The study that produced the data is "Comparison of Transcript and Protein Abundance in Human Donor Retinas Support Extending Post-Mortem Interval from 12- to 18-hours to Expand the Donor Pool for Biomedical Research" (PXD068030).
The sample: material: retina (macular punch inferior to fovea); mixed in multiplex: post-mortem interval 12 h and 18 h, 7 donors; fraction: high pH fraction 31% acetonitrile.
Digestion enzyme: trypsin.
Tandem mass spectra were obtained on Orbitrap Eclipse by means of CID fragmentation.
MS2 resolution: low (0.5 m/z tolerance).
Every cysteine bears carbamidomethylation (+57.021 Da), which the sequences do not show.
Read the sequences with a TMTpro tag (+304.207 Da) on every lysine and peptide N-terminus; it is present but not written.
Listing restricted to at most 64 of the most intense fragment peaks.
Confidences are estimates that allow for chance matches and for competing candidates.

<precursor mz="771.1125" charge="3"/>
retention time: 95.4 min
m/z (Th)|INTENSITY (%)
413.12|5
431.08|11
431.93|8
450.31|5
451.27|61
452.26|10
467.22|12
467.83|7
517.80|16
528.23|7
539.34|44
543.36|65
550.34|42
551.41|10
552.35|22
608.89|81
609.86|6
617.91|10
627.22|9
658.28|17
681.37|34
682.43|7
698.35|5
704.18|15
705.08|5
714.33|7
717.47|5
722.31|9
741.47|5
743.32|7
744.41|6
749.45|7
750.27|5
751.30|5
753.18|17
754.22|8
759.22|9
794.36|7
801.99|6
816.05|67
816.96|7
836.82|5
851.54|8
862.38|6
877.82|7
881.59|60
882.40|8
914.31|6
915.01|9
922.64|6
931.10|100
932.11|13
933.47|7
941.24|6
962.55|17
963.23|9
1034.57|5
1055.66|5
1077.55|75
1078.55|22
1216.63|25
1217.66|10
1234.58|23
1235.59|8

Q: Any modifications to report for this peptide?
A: Modifications to report: none.

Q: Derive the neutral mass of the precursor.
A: The value is 2310.316 Da, the product of (m/z − 1.00728) and 3.

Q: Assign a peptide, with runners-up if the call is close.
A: EMALLATSLPEGIMVK
Chance of being right: 99%

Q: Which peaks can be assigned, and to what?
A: 451.27 y_1, 550.34 y_2, 681.37 y_3, 794.36 y_4, 851.54 y_5, 1077.55 y_7, 539.34 y_7(2+), 749.45 b_4, 862.38 b_5, 933.47 b_6, 467.22 b_6(2+), 1034.57 b_7, 517.80 b_7(2+), 1234.58 b_9, 617.91 b_9(2+), 759.22 b_12(2+), 816.05 b_13(2+), 881.59 b_14(2+), 931.10 b_15(2+), 962.55 y_6-H2O, 552.35 b_8-H2O(2+), 1216.63 b_9-H2O, 608.89 b_9-H2O(2+), 452.26 y_1 iso1, 551.41 y_2 iso1, 682.43 y_3 iso1, 1078.55 y_7 iso1, 1217.66 b_9-H2O iso1, 1235.59 b_9 iso1

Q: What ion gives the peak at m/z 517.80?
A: The signal at m/z 517.80 is annotated b_7(2+): the first 7 residues (EMALLAT), charge 2+.

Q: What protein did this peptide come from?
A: (E3-independent) E2 ubiquitin-conjugating enzyme (UBE2O, Q9C0C9), residues 961 to 976.

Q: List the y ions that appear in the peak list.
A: y1, y2, y3, y4, y5 and y7.